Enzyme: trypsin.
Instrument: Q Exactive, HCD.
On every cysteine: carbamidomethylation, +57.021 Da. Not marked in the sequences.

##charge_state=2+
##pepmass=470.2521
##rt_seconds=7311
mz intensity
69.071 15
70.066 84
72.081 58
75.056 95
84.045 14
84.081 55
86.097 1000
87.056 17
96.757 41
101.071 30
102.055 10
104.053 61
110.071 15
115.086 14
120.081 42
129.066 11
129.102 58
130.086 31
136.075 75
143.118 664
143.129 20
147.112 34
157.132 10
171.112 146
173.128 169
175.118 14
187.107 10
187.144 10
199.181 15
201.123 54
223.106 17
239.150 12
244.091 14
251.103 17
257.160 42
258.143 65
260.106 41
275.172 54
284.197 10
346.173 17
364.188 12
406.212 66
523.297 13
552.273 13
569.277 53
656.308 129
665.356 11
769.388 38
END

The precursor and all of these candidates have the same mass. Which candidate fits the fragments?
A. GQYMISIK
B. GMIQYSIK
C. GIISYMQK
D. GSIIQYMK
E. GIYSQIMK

C, sequence GIISYMQK. Counting the matched b and y ions gives 1 for A, 1 for B, 8 for C, 3 for D and 3 for E.

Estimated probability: 99%
Matched peaks: y1 at 147.112, y2 at 275.172, y3 at 406.212, y4 at 569.277, y5 at 656.308, y6 at 769.388, b2 at 171.112, b3 at 284.197, y1-H2O at 129.102, y1-NH3 at 130.086, y2-H2O at 257.160, y2-NH3 at 258.143, a2 at 143.118, int. IS-CO at 173.128, int. IS at 201.123, int. SY-CO at 223.106, int. SY at 251.103, int. MQ at 260.106, int. ISY at 364.188, imm(Q-NH3) at 84.045, imm(K-NH3) at 84.081, imm(L/I) at 86.097, imm(Q) at 101.071, imm(M) at 104.053, imm(Y) at 136.075